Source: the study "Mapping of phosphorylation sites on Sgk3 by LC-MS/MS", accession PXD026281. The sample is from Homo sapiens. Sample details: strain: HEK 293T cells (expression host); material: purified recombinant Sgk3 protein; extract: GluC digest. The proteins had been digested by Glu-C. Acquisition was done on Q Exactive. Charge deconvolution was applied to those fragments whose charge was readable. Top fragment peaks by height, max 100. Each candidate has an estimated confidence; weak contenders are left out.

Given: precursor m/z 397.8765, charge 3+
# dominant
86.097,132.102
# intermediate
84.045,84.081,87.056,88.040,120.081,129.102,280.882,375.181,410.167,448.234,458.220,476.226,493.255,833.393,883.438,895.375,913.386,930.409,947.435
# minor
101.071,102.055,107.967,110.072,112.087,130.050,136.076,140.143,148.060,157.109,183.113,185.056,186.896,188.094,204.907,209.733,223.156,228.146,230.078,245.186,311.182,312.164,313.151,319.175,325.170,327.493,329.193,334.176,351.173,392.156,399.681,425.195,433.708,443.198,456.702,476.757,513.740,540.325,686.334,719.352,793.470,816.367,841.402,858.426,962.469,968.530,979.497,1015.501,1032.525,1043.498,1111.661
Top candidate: RAM(+15.99)TKDNNLL [very strong, 99%]
Modified residues: oxidation on M3
Formula: C48H86N16O17S
Mass error: -0.1 ppm
Explained intensity: 61%
Backbone bonds with an ion: 7 of 9
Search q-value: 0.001
Precursor neutral mass: 1190.608 Da
Residues the ladder does not order: R1-A2, K5-D6
Labelled peaks: 132.102 (y1) | 245.186 (y2) | 228.146 (b2) | 375.181 (b3) | 188.094 (b3++) | 476.226 (b4) | 719.352 (b6) | 833.393 (b7) | 947.435 (b8) | 311.182 (b3-CH4SO) | 458.220 (b4-H2O) | 540.325 (b5-CH4SO) | 351.173 (b6-H2O++) | 816.367 (b7-NH3) | 883.438 (b8-CH4SO) | 930.409 (b8-NH3) | 1043.498 (b9-NH3) | 448.234 (a4) | 230.078 (internal-DN) | 84.081 (imm(K-NH3)) | 86.097 (imm(L/I)) | 87.056 (imm(N)) | 88.040 (imm(D)) | 112.087 (imm(R-NH3))